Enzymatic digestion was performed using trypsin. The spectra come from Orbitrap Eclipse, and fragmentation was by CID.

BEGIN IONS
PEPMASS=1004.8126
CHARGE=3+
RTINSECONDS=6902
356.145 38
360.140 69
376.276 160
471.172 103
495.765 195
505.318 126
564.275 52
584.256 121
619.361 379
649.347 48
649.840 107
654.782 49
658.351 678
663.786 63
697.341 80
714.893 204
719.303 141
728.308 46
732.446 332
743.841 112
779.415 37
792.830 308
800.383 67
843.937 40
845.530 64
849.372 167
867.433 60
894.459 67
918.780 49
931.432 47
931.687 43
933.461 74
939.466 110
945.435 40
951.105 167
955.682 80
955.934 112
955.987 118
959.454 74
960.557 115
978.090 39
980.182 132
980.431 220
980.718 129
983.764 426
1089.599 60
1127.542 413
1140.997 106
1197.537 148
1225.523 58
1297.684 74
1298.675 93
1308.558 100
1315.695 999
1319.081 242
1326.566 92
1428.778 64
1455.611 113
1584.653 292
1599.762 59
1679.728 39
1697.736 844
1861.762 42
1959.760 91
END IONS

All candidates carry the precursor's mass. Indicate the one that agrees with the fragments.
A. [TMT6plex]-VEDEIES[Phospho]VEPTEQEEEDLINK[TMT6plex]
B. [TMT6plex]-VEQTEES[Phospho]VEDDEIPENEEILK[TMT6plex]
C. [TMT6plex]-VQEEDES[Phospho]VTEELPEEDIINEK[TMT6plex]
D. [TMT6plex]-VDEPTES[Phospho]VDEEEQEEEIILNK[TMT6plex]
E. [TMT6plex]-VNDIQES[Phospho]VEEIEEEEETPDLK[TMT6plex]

Pick C, [TMT6plex]-VQEEDES[Phospho]VTEELPEEDIINEK[TMT6plex]. Matched b and y ion counts: 3 for A, 3 for B, 20 for C, 1 for D and 2 for E.

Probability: 0.99
Interpreted peaks: 376.276 (y1), 505.318 (y2), 619.361 (y3), 732.446 (y4), 845.530 (y5), 960.557 (y6), 1089.599 (y7), 1315.695 (y9), 658.351 (y9^2), 1428.778 (y10), 714.893 (y10^2), 779.415 (y11^2), 843.937 (y12^2), 894.459 (y13^2), 959.454 (b6), 1225.523 (b8), 1326.566 (b9), 1455.611 (b10), 1584.653 (b11), 1697.736 (b12), 1297.684 (y9-H2O), 1298.675 (y9-NH3), 649.347 (y9-H2O^2), 649.840 (y9-NH3^2), 1127.542 (b8-H3PO4), 1308.558 (b9-H2O), 1599.762 (b12-H3PO4), 1679.728 (b12-H2O), 356.145 (internal PEE), 360.140 (internal TEE), 471.172 (internal PEED), 584.256 (internal PEEDI), 697.341 (internal PEEDII)